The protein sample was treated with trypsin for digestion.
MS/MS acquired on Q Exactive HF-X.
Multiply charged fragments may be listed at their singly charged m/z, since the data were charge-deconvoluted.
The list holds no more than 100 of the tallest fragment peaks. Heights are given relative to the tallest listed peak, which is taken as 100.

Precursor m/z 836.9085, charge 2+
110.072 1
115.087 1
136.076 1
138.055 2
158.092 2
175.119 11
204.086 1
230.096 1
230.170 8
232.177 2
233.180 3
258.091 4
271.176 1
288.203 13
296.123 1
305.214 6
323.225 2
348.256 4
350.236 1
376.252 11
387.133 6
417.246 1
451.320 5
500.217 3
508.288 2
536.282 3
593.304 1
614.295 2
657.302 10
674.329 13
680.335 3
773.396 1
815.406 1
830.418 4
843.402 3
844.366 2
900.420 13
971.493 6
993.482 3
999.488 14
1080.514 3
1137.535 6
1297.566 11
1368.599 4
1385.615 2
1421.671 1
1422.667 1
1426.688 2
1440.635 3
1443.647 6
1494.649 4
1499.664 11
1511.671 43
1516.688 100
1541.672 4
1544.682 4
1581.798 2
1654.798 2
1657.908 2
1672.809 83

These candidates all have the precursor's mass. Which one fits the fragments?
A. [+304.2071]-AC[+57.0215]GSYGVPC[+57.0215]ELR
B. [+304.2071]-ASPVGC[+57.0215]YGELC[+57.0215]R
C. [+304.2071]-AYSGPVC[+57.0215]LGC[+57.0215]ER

Choice A, [+304.2071]-AC[+57.0215]GSYGVPC[+57.0215]ELR. Matched fragment ions of the b and y series: 18 for A, 3 for B and 3 for C.

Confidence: 99%
Fragment ions:
175.12: y1
288.20: y2
417.25: y3
674.33: y5
773.40: y6
830.42: y7
993.48: y8
1080.51: y9
1137.54: y10
1297.57: y11
376.25: b1
536.28: b2
593.30: b3
680.34: b4
843.40: b5
900.42: b6
999.49: b7
1385.62: b10
158.09: y1-NH3
271.18: y2-NH3
657.30: y5-NH3
348.26: a1
508.29: a2
815.41: a5
971.49: a7
1672.81: prec
387.13: internal PC[+57.0215]E
500.22: internal PC[+57.0215]EL
136.08: imm Y
305.21: cleaved tag